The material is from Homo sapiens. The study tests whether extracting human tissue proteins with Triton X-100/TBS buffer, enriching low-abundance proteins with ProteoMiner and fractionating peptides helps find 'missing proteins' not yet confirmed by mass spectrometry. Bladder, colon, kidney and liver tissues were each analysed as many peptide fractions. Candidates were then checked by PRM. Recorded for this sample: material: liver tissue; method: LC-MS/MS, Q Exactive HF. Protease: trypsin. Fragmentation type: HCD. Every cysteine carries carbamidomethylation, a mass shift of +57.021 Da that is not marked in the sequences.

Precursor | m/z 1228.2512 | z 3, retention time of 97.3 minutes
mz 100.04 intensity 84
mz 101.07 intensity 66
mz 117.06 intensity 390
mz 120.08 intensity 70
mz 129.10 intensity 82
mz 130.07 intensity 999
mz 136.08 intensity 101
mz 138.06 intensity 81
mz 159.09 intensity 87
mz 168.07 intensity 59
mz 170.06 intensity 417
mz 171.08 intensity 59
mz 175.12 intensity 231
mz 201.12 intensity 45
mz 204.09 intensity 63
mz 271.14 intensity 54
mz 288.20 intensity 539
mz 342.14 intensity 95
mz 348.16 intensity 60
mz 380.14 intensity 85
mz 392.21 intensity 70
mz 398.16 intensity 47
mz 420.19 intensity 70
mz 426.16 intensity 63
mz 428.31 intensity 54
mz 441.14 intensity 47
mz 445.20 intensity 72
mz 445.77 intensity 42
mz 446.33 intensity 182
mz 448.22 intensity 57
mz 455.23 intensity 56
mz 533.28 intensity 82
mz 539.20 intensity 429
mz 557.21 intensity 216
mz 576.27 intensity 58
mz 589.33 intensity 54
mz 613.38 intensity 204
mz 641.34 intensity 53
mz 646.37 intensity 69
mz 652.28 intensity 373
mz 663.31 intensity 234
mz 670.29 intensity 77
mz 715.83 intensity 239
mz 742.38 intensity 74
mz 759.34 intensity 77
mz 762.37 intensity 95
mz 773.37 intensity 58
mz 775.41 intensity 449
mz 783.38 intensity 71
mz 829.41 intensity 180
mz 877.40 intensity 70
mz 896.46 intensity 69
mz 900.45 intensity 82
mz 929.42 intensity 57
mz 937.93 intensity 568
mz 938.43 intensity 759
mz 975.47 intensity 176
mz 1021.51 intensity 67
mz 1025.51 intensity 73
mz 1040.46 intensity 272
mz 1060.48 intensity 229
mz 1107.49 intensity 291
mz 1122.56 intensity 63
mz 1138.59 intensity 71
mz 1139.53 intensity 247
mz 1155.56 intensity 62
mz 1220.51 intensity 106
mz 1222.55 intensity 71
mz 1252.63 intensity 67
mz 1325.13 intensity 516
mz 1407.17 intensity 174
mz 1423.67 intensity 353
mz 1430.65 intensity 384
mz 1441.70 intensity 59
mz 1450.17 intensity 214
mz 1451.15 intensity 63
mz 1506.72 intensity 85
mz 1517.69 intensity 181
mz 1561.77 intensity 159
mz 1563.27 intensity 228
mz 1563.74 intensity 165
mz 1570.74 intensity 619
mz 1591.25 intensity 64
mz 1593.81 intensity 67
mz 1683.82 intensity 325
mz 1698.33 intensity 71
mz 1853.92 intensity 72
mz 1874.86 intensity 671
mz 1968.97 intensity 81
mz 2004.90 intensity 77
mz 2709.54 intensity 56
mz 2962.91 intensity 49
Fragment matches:
- y1, 175.12
- y2, 288.20
- y5, 641.34
- y6, 742.38
- y7, 829.41
- y8, 900.45
- y9, 1060.48
- y10, 1220.51
- y12, 1430.65
- y12^2, 715.83
- y13, 1517.69
- y13^2, 759.34
- y16, 1874.86
- y16^2, 937.93
- y24^2, 1325.13
- y26^2, 1450.17
- y27^2, 1506.72
- y28^2, 1563.27
- y16-NH3^2, 929.42
- y30-NH3^2, 1698.33
- b28-NH3^2, 1563.74
- internal-SYP, 348.16
- internal-PPYS, 445.20
- Imm-Y, 136.08
- Imm-W, 159.09
- y16^2 iso1, 938.43
Candidates, best first: {"(ac)-NNWTLLSYPGAGHLIEPPYSPLCCASTTHDLR": "strong, 90%"}
Modified residues: acetylation on the N-terminus | Chemical formula: C163H244N44O50S2 | Matched intensity: 39% | Protein match: Bile acid-CoA:amino acid N-acyltransferase (BAAT, Q14032) | Position in protein: 350-381 | Organism: Homo sapiens | Neutral mass: 3681.732 Da